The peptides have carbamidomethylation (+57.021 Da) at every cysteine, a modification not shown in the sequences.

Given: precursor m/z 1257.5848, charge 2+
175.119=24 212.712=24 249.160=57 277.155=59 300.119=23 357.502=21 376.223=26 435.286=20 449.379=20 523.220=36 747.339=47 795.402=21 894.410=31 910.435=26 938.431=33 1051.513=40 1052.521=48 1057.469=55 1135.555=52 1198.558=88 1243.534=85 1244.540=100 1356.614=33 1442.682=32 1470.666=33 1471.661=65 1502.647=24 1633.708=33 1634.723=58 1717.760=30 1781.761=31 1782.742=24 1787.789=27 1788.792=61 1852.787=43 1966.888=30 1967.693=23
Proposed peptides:
1. YIVSSLAM(ox)YNLGEYFSNNQER: confident
PTMs: oxidation on M8; Molecular formula: C111H164N28O37S; Theoretical neutral mass: 2513.1533 Da; Mass error: +0.7 ppm; Bond coverage: 10 of 20; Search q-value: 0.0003; Neutral mass: 2513.155 Da; Order taken from the database: Y1-I2, S4-M8, G12-E13, S16-E20
Labelled peaks: {"y1": 175.119, "a2": 249.160, "b2": 277.155, "b3": 376.223, "y6": 747.339, "y7": 894.410, "y8": 1057.469, "y10": 1243.534, "y10 isotope": 1244.540, "y11": 1356.614, "y12": 1470.666, "y13": 1633.708, "y13 isotope": 1634.723, "y15-CH4SO": 1787.789}

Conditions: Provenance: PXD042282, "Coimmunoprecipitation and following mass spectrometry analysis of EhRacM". The sample is from Entamoeba histolytica HM-1:IMSS. Conditions of this sample: strain: HM-1:IMSS; material: trophozoites; genotype: HA-EhRacM overexpression; treatment: DSP crosslinking; medium: BIS medium; extract: anti-HA co-immunoprecipitation eluate. Proteolysis: trypsin. The mass spectrometer used for acquisition was Orbitrap Fusion Lumos.